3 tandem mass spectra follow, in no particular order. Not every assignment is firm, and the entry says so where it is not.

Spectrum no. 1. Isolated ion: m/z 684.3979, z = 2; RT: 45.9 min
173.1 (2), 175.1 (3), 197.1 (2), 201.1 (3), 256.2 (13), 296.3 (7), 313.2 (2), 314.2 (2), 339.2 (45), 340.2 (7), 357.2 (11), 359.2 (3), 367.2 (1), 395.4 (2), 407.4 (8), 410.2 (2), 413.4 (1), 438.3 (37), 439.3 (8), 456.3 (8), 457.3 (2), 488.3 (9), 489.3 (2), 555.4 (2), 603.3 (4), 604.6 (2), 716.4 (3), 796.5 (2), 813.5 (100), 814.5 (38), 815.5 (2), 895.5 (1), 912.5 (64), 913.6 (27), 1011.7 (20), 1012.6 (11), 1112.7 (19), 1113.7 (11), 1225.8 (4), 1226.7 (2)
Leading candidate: [Carbamyl]-VLTVVPLDEALR (confidence 0.70)
Peak labels: 175.1 = y1, 256.2 = b2, 339.2 = b3-H2O, 357.2 = b3, 359.2 = y3, 407.4 = y7²⁺, 438.3 = b4-H2O, 439.3 = b4-H2O isotope, 456.3 = b4, 457.3 = b4 isotope, 488.3 = y4, 489.3 = y4 isotope, 555.4 = b5, 603.3 = y5, 716.4 = y6, 796.5 = y7-NH3, 813.5 = y7, 814.5 = y7 isotope, 895.5 = y8-NH3, 912.5 = y8, 913.6 = y8 isotope, 1011.7 = y9, 1012.6 = y9 isotope, 1112.7 = y10, 1113.7 = y10 isotope, 1225.8 = y11, 1226.7 = y11 isotope

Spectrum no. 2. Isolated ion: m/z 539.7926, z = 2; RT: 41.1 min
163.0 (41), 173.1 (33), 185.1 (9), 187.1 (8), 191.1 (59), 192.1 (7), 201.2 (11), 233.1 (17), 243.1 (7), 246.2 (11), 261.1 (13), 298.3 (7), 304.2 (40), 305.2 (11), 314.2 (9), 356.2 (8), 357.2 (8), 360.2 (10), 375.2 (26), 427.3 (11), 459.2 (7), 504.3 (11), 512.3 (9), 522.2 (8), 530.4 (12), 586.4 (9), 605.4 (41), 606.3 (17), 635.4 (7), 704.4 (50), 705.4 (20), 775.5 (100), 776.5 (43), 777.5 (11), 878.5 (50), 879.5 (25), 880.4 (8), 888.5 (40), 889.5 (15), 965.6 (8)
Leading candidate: [Carbamyl]-FLAVTEEVK (confidence 0.75)
Peak labels: 163.0 = a1, 191.1 = b1, 246.2 = y2, 304.2 = b2, 375.2 = b3 or y3, 504.3 = y4, 605.4 = y5, 606.3 = y5 isotope, 704.4 = y6, 705.4 = y6 isotope, 775.5 = y7, 776.5 = y7 isotope, 888.5 = y8, 889.5 = y8 isotope

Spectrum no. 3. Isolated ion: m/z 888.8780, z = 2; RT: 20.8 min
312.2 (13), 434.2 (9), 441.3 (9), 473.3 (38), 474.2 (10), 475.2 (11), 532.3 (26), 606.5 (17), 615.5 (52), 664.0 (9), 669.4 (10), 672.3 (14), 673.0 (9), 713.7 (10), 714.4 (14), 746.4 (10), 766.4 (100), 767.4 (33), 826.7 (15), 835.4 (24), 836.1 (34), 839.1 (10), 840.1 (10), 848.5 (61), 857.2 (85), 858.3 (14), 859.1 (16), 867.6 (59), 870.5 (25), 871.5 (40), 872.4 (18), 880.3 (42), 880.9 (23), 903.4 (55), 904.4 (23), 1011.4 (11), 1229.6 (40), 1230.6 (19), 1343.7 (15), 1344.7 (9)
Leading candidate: [Carbamyl]-GSVM[Oxidation]NPNDHPHGGGEGR (confidence 0.75)
Peak labels: 434.2 = b4, 475.2 = y5, 532.3 = y6, 606.5 = y12-H2O²⁺, 615.5 = y12²⁺, 669.4 = y7, 672.3 = y13²⁺, 766.4 = y8, 767.4 = y8 isotope, 839.1 = y16²⁺, 880.3 = prec-H2O²⁺, 903.4 = y9, 904.4 = y9 isotope, 1011.4 = b9, 1229.6 = y12, 1230.6 = y12 isotope, 1343.7 = y13, 1344.7 = y13 isotope

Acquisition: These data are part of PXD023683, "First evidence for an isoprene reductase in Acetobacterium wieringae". The sample: organism: enrichment culture (Acetobacterium wieringae and Comamonas sp.); material: cells; medium: H2/bicarbonate minimal medium; treatment: no isoprene; time: 10 days. Peptides were produced with trypsin as the protease. The instrument was Orbitrap Fusion Lumos, and the fragmentation method was HCD. Fragment m/z values are accurate only to about 0.5.